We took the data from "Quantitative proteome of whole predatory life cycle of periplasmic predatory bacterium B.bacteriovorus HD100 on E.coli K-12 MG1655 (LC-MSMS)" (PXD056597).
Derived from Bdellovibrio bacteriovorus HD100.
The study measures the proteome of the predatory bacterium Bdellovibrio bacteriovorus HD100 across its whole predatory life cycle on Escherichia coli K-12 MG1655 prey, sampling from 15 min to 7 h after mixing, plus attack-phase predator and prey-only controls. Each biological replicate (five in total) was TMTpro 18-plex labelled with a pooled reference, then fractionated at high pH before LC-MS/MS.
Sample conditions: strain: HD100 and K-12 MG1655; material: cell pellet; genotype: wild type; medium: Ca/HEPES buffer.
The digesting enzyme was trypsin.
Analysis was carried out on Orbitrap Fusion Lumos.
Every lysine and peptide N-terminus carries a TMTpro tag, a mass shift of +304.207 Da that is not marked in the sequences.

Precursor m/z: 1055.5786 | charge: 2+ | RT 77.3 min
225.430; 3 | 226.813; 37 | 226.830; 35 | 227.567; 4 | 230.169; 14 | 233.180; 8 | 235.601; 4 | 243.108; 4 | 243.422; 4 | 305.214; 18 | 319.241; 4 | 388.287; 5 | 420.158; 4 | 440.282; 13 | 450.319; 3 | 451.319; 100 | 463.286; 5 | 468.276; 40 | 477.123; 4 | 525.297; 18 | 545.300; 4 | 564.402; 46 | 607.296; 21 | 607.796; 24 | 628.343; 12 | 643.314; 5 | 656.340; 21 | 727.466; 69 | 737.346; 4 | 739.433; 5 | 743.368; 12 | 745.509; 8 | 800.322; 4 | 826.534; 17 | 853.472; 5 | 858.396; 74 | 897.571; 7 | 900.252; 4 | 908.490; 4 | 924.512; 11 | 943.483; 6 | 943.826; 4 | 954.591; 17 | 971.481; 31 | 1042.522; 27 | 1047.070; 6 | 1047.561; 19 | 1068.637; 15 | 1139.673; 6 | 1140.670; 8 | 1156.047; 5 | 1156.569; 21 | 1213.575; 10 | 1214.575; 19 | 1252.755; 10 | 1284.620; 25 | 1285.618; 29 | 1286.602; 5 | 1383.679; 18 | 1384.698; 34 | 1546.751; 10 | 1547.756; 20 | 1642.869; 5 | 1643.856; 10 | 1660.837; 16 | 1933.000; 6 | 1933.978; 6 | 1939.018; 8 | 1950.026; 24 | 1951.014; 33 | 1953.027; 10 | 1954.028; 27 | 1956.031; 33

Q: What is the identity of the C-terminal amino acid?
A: It is lysine (K).

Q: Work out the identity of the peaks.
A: int(ANG) at 243.108, intact tag at 305.214, a1+ at 440.282, y1+ at 451.319, b1+ at 468.276, b2+ at 525.297, y2+ at 564.402, a3+ at 628.343, b3+ at 656.340, y3+ at 727.466, b4+ at 743.368, y4+ at 826.534, b5+ at 858.396, y5+ at 897.571, a6+ at 943.483, y6+ at 954.591, b6+ at 971.481, b7+ at 1042.522, p-NH3++ at 1047.070, y7+ at 1068.637, y8+ at 1139.673, y8+ isotope at 1140.670, b8+ at 1156.569, b9+ at 1213.575, y9+ at 1252.755, b10+ at 1284.620, b10+ isotope at 1285.618, b11+ at 1383.679, b12+ at 1546.751, y13+ at 1642.869

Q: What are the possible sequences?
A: YGMSDLANGAVYIK
Match confidence: confident, 99%

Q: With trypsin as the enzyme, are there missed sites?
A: None were missed.